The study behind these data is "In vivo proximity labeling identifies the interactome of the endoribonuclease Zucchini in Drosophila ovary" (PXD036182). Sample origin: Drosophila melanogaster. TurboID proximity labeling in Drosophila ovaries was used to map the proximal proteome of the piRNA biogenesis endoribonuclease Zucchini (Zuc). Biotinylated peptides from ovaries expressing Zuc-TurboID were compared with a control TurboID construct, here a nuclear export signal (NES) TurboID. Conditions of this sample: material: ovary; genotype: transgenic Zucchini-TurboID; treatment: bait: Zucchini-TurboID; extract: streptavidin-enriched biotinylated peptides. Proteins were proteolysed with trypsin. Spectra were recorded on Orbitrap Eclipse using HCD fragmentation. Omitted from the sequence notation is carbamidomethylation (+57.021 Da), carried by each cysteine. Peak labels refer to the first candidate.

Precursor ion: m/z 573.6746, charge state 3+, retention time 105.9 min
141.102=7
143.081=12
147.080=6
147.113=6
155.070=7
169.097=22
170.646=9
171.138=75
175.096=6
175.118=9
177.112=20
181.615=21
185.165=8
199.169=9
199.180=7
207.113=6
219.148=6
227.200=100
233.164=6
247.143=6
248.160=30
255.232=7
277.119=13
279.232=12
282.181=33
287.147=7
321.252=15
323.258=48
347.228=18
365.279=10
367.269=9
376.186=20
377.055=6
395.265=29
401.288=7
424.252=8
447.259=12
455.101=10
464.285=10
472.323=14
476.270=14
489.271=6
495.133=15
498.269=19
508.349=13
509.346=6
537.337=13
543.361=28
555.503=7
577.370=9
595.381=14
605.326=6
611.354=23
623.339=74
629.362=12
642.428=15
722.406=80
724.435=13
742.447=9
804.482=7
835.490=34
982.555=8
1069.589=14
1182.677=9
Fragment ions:
| m/z | ion |
|---|---|
| 143.081 | b2 |
| 147.113 | y1 |
| 248.160 | y2 |
| 282.181 | internal PAL |
| 347.228 | y3 |
| 376.186 | internal VFE |
| 395.265 | internal PALL |
| 424.252 | b5 |
| 447.259 | internal SFLV |
| 476.270 | y4 |
| 489.271 | internal LVFE |
| 508.349 | internal PALLL |
| 509.346 | a6 |
| 537.337 | b6 |
| 595.381 | internal PALLLS |
| 605.326 | y5-H2O |
| 623.339 | y5 |
| 722.406 | y6 |
| 835.490 | y7 |
| 982.555 | y8 |
| 1069.589 | y9 |
| 1182.677 | y10 |
Putative IDs:
- AAPALLLSFLVFEVTK: high
Modified residues: none | Bond coverage: 12 of 15 | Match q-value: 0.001 | Protein: Transmembrane protein 208 (Tmem208, A1ZA77) | Protein positions: 36-51 | Residues whose order the peaks leave open: P3-L5